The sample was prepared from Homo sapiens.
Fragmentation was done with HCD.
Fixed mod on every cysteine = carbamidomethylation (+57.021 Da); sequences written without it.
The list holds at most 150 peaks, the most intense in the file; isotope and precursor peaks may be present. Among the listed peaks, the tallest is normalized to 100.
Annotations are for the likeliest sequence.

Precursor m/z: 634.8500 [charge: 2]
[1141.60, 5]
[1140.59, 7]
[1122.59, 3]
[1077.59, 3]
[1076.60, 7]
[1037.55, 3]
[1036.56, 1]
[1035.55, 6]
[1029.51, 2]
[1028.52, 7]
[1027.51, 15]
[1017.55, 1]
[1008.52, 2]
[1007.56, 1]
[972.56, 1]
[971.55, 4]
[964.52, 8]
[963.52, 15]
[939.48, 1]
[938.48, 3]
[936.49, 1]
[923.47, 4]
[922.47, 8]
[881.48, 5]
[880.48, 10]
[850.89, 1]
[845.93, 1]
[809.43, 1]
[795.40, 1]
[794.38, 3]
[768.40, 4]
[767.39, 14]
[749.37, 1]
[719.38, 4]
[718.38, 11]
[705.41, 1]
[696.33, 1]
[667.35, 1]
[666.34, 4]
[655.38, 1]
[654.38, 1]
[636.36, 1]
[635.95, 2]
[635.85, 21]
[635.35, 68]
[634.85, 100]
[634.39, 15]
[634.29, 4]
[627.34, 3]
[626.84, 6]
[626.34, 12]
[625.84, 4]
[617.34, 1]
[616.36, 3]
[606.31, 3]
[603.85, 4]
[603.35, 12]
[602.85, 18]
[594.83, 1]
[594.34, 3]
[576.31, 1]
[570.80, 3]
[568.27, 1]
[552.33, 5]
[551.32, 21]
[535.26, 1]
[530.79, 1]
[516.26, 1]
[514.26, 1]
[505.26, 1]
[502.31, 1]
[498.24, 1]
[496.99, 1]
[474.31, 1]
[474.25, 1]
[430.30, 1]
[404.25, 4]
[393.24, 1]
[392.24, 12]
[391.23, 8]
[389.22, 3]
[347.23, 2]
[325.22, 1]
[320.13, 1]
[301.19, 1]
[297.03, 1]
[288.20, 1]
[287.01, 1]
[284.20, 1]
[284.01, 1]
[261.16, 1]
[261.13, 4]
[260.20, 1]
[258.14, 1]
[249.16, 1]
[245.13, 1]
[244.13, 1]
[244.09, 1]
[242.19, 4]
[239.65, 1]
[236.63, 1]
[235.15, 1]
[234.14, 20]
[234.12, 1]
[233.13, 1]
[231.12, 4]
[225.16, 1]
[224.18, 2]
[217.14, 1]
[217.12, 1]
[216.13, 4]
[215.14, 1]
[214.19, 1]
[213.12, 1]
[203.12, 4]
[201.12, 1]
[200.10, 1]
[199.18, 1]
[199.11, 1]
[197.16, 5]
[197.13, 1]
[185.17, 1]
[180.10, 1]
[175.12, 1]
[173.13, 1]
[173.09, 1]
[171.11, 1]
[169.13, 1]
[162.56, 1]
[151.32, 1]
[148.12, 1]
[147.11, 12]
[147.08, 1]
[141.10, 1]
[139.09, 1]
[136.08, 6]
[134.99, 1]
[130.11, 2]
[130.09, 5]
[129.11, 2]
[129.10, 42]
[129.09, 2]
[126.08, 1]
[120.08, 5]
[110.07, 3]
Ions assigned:
147.11,y1 +K
234.14,y2 +S
347.23,y3 +L
404.25,y4 +G
551.32,y5 +F
666.34,y6 +D
767.39,y7 +T
880.48,y8 +I
1027.51,y9 +M(ox)
514.26,y9++
1140.59,y10 +I
570.80,y10++
242.19,b2 +KI
389.22,b3 +M(ox)
502.31,b4 +I
718.38,b6 +TD
922.47,b8 +FG
1035.55,b9 +L
1122.59,b10 +S
129.10,y1-H2O
130.09,y1-NH3
216.13,y2-H2O
217.12,y2-NH3
749.37,y7-H2O
963.52,y9-CH4SO
505.26,y9-H2O++
1076.60,y10-CH4SO
224.18,b2-H2O
225.16,b2-NH3
325.22,b3-CH4SO
654.38,b6-CH4SO
971.55,b9-CH4SO
1017.55,b9-H2O
214.19,a2
474.31,a4
1007.56,a9
602.85,prec-CH4SO++
625.84,prec-H2O++
626.34,prec-NH3++
634.85,prec++
171.11,int GL
173.13,int LS-CO
197.13,int IT-H2O
201.12,int LS
215.14,int IT
233.13,int IM(ox)-CO
258.14,int GLS
261.13,int IM(ox)
320.13,int DFG
120.08,immonium F
130.11,y1-H2O iso1
148.12,y1 iso1
217.14,y2-H2O iso1
235.15,y2 iso1
552.33,y5 iso1
603.35,prec-CH4SO++ iso1
603.85,prec-CH4SO++ iso2
626.84,prec-NH3++ iso1
627.34,prec-NH3++ iso2
635.35,prec++ iso1
635.85,prec++ iso2
636.36,prec++ iso3
655.38,b6-CH4SO iso1
667.35,y6 iso1
719.38,b6 iso1
768.40,y7 iso1
881.48,y8 iso1
923.47,b8 iso1
964.52,y9-CH4SO iso1
1028.52,y9 iso1
1029.51,y9 iso2
1077.59,y10-CH4SO iso1
1141.60,y10 iso1
Proposed sequence: KIM(ox)ITDFGLSK
How sure: 0.99
Mods: oxidation on M3 | Explained intensity: 81% | Species: Homo sapiens | Neutral mass: 1267.685 Da | Residues whose order the peaks leave open: none